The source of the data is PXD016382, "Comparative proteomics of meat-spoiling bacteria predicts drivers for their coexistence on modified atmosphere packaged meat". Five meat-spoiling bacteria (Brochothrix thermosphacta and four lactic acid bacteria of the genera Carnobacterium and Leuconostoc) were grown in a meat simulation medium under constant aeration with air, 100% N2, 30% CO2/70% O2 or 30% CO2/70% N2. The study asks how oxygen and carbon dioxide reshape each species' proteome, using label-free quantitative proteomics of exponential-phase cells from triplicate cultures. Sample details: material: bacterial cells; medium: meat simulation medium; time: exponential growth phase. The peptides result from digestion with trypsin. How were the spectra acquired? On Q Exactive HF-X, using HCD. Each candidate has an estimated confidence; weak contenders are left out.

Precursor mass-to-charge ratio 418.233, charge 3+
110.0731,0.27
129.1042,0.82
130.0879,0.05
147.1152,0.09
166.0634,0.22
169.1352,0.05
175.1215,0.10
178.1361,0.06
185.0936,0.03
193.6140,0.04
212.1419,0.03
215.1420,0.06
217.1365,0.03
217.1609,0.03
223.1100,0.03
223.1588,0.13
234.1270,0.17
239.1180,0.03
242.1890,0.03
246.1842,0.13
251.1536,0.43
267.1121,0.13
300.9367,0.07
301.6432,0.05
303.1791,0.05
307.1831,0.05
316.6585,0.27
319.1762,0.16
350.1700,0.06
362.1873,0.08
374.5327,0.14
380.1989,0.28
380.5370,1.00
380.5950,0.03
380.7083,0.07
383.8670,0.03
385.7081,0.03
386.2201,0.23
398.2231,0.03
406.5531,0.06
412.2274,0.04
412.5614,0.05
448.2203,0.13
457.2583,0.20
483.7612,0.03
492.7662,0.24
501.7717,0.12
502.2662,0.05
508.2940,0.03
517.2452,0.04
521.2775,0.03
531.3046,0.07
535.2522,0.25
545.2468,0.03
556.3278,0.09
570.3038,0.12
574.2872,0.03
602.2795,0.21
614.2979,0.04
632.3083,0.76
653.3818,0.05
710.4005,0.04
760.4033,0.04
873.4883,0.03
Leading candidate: LHELKPSEGSR - 99%
Mods: none
Intensity explained: 59%
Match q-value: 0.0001
Source protein: Large ribosomal subunit protein uL15 (rplO, A0A1D2LJQ8)
Residues: 3-13
Observed mass: 1251.677 Da
Residues the ladder does not order: G9-S10
Explained peaks: 380.5370 -> y_10+++, 632.3083 -> y_6, 251.1536 -> b_2, 380.1989 -> b_3, 316.6585 -> y_6++, 110.0731 -> immonium H, 535.2522 -> y_5, 492.7662 -> y_9-H2O++, 319.1762 -> y_3, 223.1588 -> a_2, 448.2203 -> y_4, 267.1121 -> int HE, 501.7717 -> y_9++, 570.3038 -> y_10++, 175.1215 -> y_1, 362.1873 -> b_3-H2O, 380.7083 -> y_7++, 412.5614 -> p-NH3+++, 760.4033 -> y_7, 614.2979 -> y_6-H2O, 412.2274 -> p-H2O+++, 517.2452 -> y_5-H2O, 242.1890 -> int LK, 873.4883 -> y_8, 185.0936 -> int PS, 508.2940 -> int HELK, 239.1180 -> int HE-CO
Likely co-fragmented peptide: RPGSM(+15.99)GPVAPNR/3 at m/z 418.89, with 386.2201 -> y_3, 398.2231 -> b_4, 457.2583 -> y_4, 556.3278 -> y_5, 602.2795 -> b_6, 653.3818 -> y_6, 710.4005 -> y_7